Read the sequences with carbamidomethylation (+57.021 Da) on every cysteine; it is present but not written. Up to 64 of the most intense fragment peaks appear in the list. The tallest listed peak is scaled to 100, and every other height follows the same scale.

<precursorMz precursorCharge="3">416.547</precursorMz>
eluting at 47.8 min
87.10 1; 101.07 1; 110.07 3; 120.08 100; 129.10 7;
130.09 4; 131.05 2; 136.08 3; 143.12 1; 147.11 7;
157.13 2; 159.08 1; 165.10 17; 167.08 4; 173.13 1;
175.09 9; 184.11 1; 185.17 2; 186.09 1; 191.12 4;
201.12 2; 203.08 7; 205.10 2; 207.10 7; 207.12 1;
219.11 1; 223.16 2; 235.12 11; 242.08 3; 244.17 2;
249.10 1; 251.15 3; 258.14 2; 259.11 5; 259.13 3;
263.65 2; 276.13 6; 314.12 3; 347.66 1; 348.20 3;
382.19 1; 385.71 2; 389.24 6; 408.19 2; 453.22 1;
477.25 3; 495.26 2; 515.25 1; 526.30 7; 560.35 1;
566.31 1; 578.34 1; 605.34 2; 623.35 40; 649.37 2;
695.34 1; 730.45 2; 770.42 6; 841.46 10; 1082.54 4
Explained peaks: 147.11 = y1; 389.24 = y3; 526.30 = y4; 263.65 = y4^2; 623.35 = y5; 770.42 = y6; 385.71 = y6^2; 841.46 = y7; 276.13 = b2; 129.10 = y1-H2O; 130.09 = y1-NH3; 258.14 = y2-H2O; 259.13 = y2-NH3; 605.34 = y5-H2O; 1082.54 = y9-H2O; 259.11 = b2-NH3; 175.09 = MA-CO internal; 191.12 = AF-CO internal; 203.08 = MA internal; 207.12 = PH-CO internal; 219.11 = AF internal; 223.16 = HI-CO internal; 235.12 = PH internal; 251.15 = HI internal; 348.20 = PHI internal; 382.19 = FPH internal; 453.22 = AFPH internal; 477.25 = PHIE internal; 101.07 = Imm-Q; 110.07 = Imm-H; 120.08 = Imm-F
Likeliest peptide: FQMAFPHIEK - very strong, 99%
Modified residues: none; Chemical formula: C59H86N14O14S; Bond coverage: 7 of 9; Observed mass: 1246.619 Da; Order taken from the database: F1-Q2, I8-E9

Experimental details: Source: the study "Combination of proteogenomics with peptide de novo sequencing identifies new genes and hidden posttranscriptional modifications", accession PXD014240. In terms of species, the sample is from Sordaria macrospora. Recorded for this sample: strain: R19027 (wild type); genotype: wild type; genome: PRJNA391581; material: mycelium; time: 7 days; medium: BMM liquid medium; method: trypsin digestion, pH 8. Proteins were subjected to digestion with trypsin.